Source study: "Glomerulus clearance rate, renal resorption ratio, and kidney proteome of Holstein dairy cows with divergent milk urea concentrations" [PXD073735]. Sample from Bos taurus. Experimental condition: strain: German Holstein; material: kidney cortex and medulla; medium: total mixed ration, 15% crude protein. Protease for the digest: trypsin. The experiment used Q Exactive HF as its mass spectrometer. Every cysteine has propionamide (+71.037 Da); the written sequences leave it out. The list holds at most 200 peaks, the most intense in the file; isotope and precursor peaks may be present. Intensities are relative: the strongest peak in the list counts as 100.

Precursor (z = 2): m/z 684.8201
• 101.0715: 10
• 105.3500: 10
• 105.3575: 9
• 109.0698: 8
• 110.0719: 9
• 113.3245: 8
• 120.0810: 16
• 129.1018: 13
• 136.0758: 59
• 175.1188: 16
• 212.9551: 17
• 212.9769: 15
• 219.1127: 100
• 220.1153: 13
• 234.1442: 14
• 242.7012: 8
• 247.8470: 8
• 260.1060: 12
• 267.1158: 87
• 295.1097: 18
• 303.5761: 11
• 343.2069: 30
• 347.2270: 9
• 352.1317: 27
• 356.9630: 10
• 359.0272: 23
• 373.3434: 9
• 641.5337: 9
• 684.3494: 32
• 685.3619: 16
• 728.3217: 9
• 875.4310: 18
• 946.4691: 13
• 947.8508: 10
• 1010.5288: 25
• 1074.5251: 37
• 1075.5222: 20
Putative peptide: YMGAAAM[Oxidation]YFISK - high
Modifications: oxidation on M7; Theoretical neutral mass: 1367.6254 Da; Precursor mass error: +0.2 ppm; Share of listed intensity explained: 49%; Backbone bonds with an ion: 6 of 11; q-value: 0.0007; Source protein: Prostaglandin E synthase 2 (PTGES2, Q66LN0); Protein's organism: Bos taurus; Order taken from the database: Y1-M2, A6-F9, S11-K12
Interpreted peaks: imm. F = 120.0810, y1-H2O = 129.1018, imm. Y = 136.0758, y2 = 234.1442, int MGA = 260.1060, a2 = 267.1158, b2 = 295.1097, y3 = 347.2270, b3 = 352.1317, y7 = 875.4310, y8 = 946.4691, y10-CH4SO = 1010.5288, y10 = 1074.5251, y10 13C = 1075.5222